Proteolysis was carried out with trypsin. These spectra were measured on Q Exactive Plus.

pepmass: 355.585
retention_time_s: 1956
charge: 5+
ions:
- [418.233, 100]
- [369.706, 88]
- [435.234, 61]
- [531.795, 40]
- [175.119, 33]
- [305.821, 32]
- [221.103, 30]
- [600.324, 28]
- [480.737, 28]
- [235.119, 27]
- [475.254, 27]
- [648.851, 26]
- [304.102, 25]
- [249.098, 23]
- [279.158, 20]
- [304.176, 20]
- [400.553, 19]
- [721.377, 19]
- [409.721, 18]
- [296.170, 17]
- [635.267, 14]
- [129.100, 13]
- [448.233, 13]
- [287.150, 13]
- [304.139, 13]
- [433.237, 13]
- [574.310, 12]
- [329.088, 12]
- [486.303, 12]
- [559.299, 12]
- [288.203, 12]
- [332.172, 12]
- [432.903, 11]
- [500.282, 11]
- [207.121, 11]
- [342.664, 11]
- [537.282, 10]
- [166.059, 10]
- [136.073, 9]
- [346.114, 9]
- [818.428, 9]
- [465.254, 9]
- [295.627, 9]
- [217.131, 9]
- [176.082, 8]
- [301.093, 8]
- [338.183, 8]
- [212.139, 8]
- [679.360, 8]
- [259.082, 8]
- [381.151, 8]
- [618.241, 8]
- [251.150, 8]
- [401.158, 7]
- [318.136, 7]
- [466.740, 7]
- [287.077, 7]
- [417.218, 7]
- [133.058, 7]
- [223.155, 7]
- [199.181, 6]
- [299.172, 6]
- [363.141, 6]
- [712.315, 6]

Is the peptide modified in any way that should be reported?
No, none.

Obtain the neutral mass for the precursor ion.
Taking the proton mass 1.00728 off the m/z and then multiplying by 5 gives 1772.889 Da.

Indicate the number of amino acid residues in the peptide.
Length: 14 residues.

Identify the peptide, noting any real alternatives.
DQHPPHLNPFRPYR (firm, 99%)

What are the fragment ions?
y1 +R = 175.119, y2 +Y = 338.183, y3 +P = 435.234, y4++ +R = 296.170, y5++ +F = 369.706, y6++ +P = 418.233, y6+++ = 279.158, y7++ +N = 475.254, y8++ +L = 531.795, y9++ +H = 600.324, y9+++ = 400.553, y10++ +P = 648.851, y10+++ = 432.903, y11+++ +P = 465.254, b3 +DQH = 381.151, b6 +PPH = 712.315, y4-NH3 = 574.310, y5-NH3 = 721.377, y6-NH3 = 818.428, y6-NH3++ = 409.721, y7-NH3++ = 466.740, b3-H2O = 363.141, HL-CO internal = 223.155, HP internal = 235.119, HL internal = 251.150, FR internal = 304.176, HPP internal = 332.172, PPHLN internal = 559.299, imm(Y) = 136.073, y10+++ M+1 = 433.237

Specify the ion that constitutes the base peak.
Peak m/z 418.233 -> y6++: the last 6 residues (PFRPYR), charge 2+.

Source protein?
Leucine zipper protein 2 (LUZP2, A0AC11CNN8), residues 220 to 233; the same sequence is also encoded elsewhere (other genes: 1).